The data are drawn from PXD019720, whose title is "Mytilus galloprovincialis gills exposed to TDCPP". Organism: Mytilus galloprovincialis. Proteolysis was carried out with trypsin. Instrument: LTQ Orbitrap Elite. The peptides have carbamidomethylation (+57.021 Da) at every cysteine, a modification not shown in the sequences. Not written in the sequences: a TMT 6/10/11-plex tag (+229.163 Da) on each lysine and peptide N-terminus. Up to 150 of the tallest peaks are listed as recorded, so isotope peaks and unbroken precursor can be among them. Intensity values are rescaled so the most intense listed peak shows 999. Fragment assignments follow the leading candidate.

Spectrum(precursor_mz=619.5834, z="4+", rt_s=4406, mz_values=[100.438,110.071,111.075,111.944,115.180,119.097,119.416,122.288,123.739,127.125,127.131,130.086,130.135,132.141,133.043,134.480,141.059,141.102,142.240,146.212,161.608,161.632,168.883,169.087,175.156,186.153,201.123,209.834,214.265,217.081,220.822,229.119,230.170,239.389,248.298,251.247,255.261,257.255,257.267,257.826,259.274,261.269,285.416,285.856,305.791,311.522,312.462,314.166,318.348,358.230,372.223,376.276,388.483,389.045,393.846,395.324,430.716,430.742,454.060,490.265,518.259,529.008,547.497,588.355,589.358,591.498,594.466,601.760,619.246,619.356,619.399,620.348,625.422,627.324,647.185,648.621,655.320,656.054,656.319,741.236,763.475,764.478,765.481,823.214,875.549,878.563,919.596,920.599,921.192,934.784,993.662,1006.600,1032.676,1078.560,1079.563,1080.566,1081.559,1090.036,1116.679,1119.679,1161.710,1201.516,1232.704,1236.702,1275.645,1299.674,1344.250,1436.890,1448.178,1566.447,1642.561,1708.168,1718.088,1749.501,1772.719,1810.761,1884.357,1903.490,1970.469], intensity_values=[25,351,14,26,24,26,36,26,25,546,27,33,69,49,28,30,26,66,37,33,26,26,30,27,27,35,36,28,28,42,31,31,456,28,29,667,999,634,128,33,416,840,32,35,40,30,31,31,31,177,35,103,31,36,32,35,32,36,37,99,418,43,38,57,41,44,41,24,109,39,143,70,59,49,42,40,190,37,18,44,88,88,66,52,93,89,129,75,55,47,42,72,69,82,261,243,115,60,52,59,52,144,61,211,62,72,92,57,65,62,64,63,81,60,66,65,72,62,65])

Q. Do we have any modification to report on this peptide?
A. None to report.

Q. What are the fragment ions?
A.
y1 +K: 376.276
y4 +GEK: 919.596
y5 +I: 1032.676
y6 +E: 1161.710
b1 +Q: 358.230
b2 +C: 518.259
b3 +H: 655.320
b8: 1201.516
a2: 490.265
a3: 627.324
imm. H: 110.071
imm. C(cam): 133.043
whole tag: 230.170
tag reporter: 127.125
tag reporter: 127.131
tag reporter: 130.135
imm. H isotope: 111.075
b3 isotope: 656.319
y4 isotope: 920.599

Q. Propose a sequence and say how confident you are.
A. QCHTDNTDIEIGEKK, probability 99%